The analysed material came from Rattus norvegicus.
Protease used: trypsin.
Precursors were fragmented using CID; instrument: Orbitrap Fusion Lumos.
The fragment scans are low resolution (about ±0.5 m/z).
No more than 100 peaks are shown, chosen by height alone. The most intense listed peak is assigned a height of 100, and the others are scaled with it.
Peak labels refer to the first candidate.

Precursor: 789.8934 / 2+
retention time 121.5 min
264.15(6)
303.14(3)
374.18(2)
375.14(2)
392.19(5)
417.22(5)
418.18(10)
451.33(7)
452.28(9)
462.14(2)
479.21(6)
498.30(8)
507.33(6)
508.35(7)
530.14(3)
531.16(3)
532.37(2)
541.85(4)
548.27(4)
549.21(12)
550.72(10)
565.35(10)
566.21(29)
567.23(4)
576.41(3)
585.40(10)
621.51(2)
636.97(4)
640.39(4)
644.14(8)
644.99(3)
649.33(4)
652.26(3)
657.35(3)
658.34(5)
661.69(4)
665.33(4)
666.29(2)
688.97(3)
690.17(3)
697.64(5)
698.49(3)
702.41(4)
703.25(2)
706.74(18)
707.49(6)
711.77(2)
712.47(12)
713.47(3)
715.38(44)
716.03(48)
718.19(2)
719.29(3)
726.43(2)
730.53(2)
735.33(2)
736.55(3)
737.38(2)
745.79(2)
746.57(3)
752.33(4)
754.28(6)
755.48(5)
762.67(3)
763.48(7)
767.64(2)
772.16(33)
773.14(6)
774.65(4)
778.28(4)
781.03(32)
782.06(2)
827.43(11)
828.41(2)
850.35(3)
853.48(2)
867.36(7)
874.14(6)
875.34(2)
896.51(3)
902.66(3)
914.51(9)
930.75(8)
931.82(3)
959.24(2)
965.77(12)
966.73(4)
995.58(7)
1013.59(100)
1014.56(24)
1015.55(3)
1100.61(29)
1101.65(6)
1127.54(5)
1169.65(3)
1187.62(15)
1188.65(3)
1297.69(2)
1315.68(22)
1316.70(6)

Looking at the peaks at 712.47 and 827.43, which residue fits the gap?
Between the peaks lies a gap of 114.96, matching aspartate (D), for which the residue mass is 115.03.

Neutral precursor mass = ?
Mass (neutral) 1577.772 Da, computed as (m/z − 1.00728) × 2.

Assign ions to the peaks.
mz,ion
264.15,y2 +NM
392.19,y3 +Q
479.21,y4 +S
566.21,y5 +S
665.33,y6 +V
752.33,y7 +S
867.36,y8 +D
1127.54,y10 +LF
452.28,b1 +[TMTpro]-F
565.35,b2 +L
712.47,b3 +F
827.43,b4 +D
914.51,b5 +S
1013.59,b6 +V
1100.61,b7 +S
1187.62,b8 +S
1315.68,b9 +Q
374.18,y3-H2O
462.14,y4-NH3
549.21,y5-NH3
735.33,y7-NH3
850.35,y8-NH3
896.51,b5-H2O
995.58,b6-H2O
1169.65,b8-H2O
1297.69,b9-H2O
781.03,precursor-H2O++
567.23,y5 M+1
666.29,y6 M+1
713.47,b3 M+1
828.41,b4 M+1
1101.65,b7 M+1
1188.65,b8 M+1
1316.70,b9 M+1

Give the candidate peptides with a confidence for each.
[TMTpro]-FLFDSVSSQNM, confident

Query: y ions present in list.
y2, y3, y4, y5, y6, y7, y8 and y10.

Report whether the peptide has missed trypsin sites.
The peptide contains none.